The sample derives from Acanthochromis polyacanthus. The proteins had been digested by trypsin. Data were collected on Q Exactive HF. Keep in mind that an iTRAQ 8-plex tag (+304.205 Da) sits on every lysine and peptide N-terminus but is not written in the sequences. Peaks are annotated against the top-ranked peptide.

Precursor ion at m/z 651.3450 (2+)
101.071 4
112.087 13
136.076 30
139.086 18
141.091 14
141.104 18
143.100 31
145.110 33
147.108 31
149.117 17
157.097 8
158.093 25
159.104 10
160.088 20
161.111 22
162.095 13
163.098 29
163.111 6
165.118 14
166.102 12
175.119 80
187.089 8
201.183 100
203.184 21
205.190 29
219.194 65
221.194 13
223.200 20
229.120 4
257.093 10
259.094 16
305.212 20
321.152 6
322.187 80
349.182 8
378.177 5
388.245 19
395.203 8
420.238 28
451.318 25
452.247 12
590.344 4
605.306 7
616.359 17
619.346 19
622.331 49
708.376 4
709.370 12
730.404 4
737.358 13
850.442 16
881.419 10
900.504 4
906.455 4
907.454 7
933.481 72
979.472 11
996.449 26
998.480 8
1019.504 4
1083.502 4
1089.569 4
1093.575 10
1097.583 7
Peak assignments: 175.119 is y(1), 395.203 is y(3), 622.331 is y(5), 737.358 is y(6), 850.442 is y(7), 452.247 is b(1), 158.093 is y(1)-NH3, 321.152 is y(2)-NH3, 378.177 is y(3)-NH3, 605.306 is y(5)-NH3, 616.359 is b(3)-CH4SO, 730.404 is b(4)-CH4SO, 900.504 is b(6)-CH4SO, 619.346 is prec-CH4SO 2+, 112.087 is imm R-NH3, 136.076 is imm Y, 305.212 is cleaved tag
Proposed peptides:
#1 M[+15.9949]LDNLGYR, probability 99%
Chemical formula: C49[13C]7H92N15[15N]O17S
Explained intensity: 26%
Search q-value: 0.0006
Observed mass: 1300.675 Da